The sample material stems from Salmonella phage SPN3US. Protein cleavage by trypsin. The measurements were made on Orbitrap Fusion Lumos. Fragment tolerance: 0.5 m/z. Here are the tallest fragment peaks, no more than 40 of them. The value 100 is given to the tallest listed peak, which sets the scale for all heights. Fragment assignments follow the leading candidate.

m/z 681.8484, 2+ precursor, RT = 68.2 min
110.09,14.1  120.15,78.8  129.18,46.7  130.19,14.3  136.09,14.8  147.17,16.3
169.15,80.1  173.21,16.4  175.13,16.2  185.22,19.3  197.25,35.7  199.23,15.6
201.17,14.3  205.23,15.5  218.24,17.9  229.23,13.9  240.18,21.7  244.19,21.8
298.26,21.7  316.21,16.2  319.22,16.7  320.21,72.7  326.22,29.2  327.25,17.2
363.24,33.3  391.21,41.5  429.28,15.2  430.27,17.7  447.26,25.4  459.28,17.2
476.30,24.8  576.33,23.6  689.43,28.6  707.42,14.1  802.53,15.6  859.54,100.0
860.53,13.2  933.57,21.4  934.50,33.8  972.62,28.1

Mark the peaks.
129.18: y1-18
147.17: y1
205.23: b2
244.19: y2-18
319.22: y3
320.21: b3
363.24: a4
391.21: b4
429.28: y4-18
430.27: y4-17 or y8^2+
447.26: y4
476.30: a5
576.33: y5
689.43: y6
802.53: y7
859.54: y8
860.53: y8 13C
972.62: y9

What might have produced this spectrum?
FGDAIGLLEQGDK (99%)